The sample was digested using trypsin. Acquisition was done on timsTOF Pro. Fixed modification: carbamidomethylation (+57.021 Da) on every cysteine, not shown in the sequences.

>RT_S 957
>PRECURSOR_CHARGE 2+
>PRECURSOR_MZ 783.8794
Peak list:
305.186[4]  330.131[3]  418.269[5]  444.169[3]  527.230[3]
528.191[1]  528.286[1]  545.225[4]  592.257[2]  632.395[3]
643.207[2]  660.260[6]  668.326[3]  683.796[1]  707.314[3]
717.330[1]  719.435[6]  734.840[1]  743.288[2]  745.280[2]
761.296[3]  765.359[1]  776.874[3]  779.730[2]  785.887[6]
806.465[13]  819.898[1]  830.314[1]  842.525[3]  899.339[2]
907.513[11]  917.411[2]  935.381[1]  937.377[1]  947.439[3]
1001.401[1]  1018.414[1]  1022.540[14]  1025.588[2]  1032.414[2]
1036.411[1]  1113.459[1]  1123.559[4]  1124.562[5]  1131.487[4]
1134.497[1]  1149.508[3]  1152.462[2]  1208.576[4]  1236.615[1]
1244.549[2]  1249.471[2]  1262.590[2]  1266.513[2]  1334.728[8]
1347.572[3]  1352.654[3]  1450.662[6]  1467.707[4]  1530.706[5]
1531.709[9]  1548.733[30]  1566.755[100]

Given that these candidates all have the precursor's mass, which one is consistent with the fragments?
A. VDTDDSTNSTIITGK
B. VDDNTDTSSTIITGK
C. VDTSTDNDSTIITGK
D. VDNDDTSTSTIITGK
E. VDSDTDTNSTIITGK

(B)

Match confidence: secure
Annotation: 305.186 y3 | 418.269 y4 | 632.395 y6 | 719.435 y7 | 806.465 y8 | 907.513 y9 | 1022.540 y10 | 1352.654 y13 | 1467.707 y14 | 330.131 b3 | 444.169 b4 | 545.225 b5 | 660.260 b6 | 761.296 b7 | 1036.411 b10 | 1149.508 b11 | 1262.590 b12 | 668.326 y13-NH3^2 | 1450.662 y14-NH3 | 528.191 b5-NH3 | 743.288 b7-H2O | 830.314 b8-H2O | 1018.414 b10-H2O | 1131.487 b11-H2O | 1244.549 b12-H2O | 1566.755 parent